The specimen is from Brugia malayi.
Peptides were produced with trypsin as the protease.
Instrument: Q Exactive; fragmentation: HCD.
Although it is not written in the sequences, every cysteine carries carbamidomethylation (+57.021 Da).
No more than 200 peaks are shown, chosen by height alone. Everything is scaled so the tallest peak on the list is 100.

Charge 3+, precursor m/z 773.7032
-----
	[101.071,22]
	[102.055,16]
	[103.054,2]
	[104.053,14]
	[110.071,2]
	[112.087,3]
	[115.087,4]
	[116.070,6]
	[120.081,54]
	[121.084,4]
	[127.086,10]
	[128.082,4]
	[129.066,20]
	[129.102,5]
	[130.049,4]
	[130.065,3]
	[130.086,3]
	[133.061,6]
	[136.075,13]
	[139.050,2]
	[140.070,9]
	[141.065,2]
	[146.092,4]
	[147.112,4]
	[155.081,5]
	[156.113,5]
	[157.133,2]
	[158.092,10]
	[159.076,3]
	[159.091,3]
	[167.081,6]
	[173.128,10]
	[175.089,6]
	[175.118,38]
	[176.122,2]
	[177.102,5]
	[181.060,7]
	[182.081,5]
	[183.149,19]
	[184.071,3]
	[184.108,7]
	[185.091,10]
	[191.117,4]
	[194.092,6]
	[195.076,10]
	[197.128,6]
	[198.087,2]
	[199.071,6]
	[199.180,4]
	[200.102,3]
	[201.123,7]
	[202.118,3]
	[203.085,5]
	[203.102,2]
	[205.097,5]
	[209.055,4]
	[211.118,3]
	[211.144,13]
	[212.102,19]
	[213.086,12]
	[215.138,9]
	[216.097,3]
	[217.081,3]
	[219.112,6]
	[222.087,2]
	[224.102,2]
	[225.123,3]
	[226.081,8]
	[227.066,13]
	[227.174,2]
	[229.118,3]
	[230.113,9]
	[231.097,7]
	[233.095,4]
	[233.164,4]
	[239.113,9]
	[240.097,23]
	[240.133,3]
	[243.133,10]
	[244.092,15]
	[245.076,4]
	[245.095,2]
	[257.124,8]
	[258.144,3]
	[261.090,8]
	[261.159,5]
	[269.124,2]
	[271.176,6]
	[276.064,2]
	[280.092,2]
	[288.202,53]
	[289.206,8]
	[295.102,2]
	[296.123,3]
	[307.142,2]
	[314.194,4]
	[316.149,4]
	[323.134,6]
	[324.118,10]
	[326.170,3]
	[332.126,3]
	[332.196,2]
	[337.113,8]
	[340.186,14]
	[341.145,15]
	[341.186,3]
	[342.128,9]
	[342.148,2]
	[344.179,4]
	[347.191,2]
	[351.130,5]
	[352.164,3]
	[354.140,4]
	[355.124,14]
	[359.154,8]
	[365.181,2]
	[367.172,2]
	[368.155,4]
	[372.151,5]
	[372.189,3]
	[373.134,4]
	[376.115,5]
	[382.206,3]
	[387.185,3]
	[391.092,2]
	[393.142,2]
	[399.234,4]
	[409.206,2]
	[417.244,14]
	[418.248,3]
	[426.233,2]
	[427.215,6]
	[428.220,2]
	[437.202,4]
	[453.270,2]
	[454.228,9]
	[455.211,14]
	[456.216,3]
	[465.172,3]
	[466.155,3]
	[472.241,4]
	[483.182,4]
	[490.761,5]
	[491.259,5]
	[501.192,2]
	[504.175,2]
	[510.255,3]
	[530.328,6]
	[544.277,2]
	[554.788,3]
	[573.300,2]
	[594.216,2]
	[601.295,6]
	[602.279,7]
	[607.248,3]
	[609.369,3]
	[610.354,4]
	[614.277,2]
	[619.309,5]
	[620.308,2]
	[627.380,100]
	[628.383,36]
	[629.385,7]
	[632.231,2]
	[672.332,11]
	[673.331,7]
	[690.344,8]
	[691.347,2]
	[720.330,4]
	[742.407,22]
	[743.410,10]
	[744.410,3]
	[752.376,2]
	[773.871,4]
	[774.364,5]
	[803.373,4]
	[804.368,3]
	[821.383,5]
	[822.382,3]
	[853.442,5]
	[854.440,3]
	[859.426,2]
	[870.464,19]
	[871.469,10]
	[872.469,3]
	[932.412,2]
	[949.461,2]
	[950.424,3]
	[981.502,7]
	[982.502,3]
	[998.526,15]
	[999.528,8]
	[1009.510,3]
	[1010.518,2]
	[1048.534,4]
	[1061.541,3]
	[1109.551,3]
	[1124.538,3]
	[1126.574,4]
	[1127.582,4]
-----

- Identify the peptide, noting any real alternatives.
  1. QTELFAMEDQQQQDPLELR - 99%

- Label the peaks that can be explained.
  a1 (101.071), imm E (102.055), imm M (104.053), imm R-NH3 (112.087), imm F (120.081), imm F isotope (121.084), y1-NH3 (158.092), internal-AM-CO (175.089), y1 (175.118), y1 isotope (176.122), internal-PL-CO (183.149), internal-FA-CO (191.117), a2 (202.118), internal-AM (203.085), internal-TE-CO (203.102), internal-PL (211.144), b2-H2O (212.102), b2-NH3 (213.086), internal-EL-CO (215.138), internal-DQ-CO (216.097), internal-ED-CO (217.081), internal-FA (219.112), internal-EL-H2O (225.123), internal-ED-H2O (227.066), b2 (230.113), internal-TE (231.097), internal-ME-CO (233.095), internal-LF-CO (233.164), internal-EL (243.133), internal-DQ (244.092), internal-ED (245.076), internal-DQ isotope (245.095), internal-QQ (257.124), internal-ME (261.090), internal-LF (261.159), y2-NH3 (271.176), y2 (288.202), y2 isotope (289.206), y5 2+ (314.194), internal-DPL (326.170), internal-AME (332.126), internal-LFA (332.196), internal-PLE (340.186), b3-H2O (341.145), internal-PLE isotope (341.186), b3-NH3 (342.128), b3-H2O isotope (342.148), internal-TEL (344.179), internal-EDQ-H2O (355.124), b3 (359.154), internal-DQQ (372.151), internal-EDQ (373.134), internal-MED (376.115), y3-H2O (399.234), y3 (417.244), y3 isotope (418.248), internal-PLEL (453.270), b4-H2O (454.228), b4-NH3 (455.211), b4-NH3 isotope (456.216), b4 (472.241), y8-H2O 2+ (490.761), y8-H2O 2+ isotope (491.259), internal-EDQQ (501.192), internal-MEDQ (504.175), y4 (530.328), y9-H2O 2+ (554.788), b5-H2O (601.295), b5-NH3 (602.279), y5-H2O (609.369), y5-NH3 (610.354), b5 (619.309), b5 isotope (620.308), y5 (627.380), y5 isotope (628.383), y5 2nd isotope (629.385), b6-H2O (672.332), b6-H2O isotope (673.331), b6 (690.344), b6 isotope (691.347), y6 (742.407), y6 isotope (743.410), y6 2nd isotope (744.410), b7-H2O (803.373), b7 (821.383), b7 isotope (822.382), y7-NH3 (853.442), y7-NH3 isotope (854.440), y7 (870.464), y7 isotope (871.469), y7 2nd isotope (872.469), b8-H2O (932.412), b8 (950.424), y8-NH3 (981.502), y8-NH3 isotope (982.502), y8 (998.526), y8 isotope (999.528), y9-NH3 (1109.551), y9 (1126.574), y9 isotope (1127.582)

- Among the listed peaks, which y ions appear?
  y1, y2, y3, y4, y5, y6, y7, y8 and y9.

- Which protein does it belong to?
  Succinate--CoA ligase [ADP-forming] subunit beta, mitochondrial (bma-suca-1, A0A0K0JDI4), residues 255 to 273.

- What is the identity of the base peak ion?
  The peak at m/z 627.380 belongs to y5, i.e. the last 5 residues (PLELR), charge 1+.

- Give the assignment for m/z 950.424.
  m/z 950.424 corresponds to b8, i.e. the first 8 residues (QTELFAME), charge 1+.